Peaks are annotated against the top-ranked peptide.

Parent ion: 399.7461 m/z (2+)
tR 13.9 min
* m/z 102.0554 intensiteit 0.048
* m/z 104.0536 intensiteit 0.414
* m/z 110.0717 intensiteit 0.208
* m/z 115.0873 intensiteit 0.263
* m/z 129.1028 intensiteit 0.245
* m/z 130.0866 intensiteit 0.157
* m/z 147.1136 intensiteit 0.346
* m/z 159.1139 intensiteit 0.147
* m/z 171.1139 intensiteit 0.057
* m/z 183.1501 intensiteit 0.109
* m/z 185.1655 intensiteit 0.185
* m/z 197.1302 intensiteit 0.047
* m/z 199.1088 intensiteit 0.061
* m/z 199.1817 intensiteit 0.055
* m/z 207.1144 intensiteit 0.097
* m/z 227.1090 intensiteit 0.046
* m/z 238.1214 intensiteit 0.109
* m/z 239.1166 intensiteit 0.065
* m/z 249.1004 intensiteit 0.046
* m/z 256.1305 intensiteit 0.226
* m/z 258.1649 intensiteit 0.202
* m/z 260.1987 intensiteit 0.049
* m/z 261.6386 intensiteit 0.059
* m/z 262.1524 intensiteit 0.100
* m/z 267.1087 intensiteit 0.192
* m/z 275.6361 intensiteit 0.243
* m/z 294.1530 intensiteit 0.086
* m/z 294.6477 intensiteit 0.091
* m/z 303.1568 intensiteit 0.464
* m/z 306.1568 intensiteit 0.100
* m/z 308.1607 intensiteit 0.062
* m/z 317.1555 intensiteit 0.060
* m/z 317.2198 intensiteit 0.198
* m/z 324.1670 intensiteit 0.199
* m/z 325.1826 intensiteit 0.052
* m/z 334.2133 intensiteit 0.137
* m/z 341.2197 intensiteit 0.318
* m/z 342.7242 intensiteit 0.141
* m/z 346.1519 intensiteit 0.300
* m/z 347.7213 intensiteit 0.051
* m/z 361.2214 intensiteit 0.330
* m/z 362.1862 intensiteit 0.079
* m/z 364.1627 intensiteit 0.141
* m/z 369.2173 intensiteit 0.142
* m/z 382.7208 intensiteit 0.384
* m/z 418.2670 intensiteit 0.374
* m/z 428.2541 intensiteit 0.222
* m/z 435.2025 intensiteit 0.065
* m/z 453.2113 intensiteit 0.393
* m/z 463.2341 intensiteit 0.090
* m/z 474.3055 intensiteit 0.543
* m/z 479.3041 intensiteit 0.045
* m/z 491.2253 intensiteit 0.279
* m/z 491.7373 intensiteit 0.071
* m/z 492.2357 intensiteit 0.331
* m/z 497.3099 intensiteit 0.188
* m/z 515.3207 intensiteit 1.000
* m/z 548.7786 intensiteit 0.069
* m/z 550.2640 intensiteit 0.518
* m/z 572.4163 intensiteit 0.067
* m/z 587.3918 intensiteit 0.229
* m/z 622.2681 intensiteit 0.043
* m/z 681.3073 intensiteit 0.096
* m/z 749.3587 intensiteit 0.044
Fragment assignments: 262.1524 y2, 361.2214 y3, 474.3055 y4, 587.3918 y5, 342.7242 y6²⁺, 334.2133 y6-NH3²⁺, 308.1607 b3-NH3
Shortlist: {"NPIIVSR": "probable, 90%"}
PTMs: none
Formula: C35H63N11O10
Precursor mass error: +2.1 ppm
Share of listed intensity explained: 13%
Cleavages seen: 5 of 6
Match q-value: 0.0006
Protein match: 1-acyl-sn-glycerol-3-phosphate acyltransferase, putative (DVU_1688, Q72BE8)
Species: Nitratidesulfovibrio vulgaris
Precursor neutral mass: 797.478 Da
Likely also present: SVHEPMPTGIK (3+, m/z 399.21): 147.1136 y1, 260.1987 y2, 317.2198 y3, 324.1670 b3, 418.2670 y4, 453.2113 b4, 515.3207 y5, 550.2640 b5, 681.3073 b6

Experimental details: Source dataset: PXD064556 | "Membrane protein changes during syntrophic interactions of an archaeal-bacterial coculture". Organisms in this study: Nitratidesulfovibrio vulgaris str. Hildenborough and Methanococcus maripaludis S2. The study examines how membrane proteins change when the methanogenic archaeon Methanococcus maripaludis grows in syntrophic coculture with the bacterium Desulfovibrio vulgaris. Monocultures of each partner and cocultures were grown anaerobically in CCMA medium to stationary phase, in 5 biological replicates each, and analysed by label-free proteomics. Digestion protease: trypsin. For these measurements the instrument was Orbitrap Exploris 480 and fragmentation was done by HCD.